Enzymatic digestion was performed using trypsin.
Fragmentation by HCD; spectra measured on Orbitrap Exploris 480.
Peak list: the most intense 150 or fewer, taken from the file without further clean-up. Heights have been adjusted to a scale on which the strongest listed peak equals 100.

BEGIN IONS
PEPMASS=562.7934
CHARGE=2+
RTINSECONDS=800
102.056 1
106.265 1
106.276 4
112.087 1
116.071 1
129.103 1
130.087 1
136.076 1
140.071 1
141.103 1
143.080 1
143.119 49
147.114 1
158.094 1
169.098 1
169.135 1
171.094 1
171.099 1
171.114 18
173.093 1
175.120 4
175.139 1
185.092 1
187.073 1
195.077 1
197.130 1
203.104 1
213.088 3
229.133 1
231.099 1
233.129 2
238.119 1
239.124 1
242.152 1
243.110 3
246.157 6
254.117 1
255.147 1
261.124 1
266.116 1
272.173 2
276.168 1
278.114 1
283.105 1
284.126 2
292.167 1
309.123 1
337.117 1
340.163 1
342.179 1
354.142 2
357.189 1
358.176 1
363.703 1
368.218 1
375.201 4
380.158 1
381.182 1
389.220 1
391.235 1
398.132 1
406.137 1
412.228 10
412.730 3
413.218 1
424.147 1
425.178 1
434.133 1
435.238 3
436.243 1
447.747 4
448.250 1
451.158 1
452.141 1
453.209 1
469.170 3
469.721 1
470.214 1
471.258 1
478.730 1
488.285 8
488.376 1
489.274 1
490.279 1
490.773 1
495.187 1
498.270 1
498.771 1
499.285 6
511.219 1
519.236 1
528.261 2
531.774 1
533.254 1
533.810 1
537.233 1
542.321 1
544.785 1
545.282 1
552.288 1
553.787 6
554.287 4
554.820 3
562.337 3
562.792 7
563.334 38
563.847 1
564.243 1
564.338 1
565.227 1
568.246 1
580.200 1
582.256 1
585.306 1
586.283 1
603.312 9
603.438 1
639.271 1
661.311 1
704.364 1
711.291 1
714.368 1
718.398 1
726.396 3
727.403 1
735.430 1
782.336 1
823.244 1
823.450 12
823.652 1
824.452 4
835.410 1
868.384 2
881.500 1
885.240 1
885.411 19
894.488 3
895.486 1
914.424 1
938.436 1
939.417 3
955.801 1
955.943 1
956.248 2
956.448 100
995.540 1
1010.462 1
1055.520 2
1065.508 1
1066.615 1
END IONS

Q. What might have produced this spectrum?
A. ETAPYKYPR [firm]

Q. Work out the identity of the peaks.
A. y6 = 823.450, y6(2+) = 412.228, parent(2+) = 562.792, parent-H2O(2+) = 553.787, y7(2+) = 447.747, y6+i = 824.452, y1 = 175.120, parent-H2O(2+)+i = 554.287, y5 = 726.396, b2-H2O = 213.088, y6(2+)+i = 412.730, y7 = 894.488, y3 = 435.238, b3-H2O = 284.126, y2 = 272.173, y7(2+)+i = 448.250, b2 = 231.099, y7+i = 895.486, y5+i = 727.403, a2 = 203.104, y8(2+) = 498.270, y8(2+)+i = 498.771, immonium Y = 136.076, y5(2+) = 363.703, y3+i = 436.243, y8 = 995.540, a1 = 102.056, b7-H2O = 835.410, y1-NH3 = 158.094, y2-NH3 = 255.147, b4-H2O = 381.182, immonium R-NH3 = 112.087

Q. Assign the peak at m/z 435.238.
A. m/z 435.238 is y3: the last 3 residues (YPR), charge 1+.

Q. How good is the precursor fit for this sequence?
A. The computed m/z is 562.7904; the error is therefore +5.4 ppm.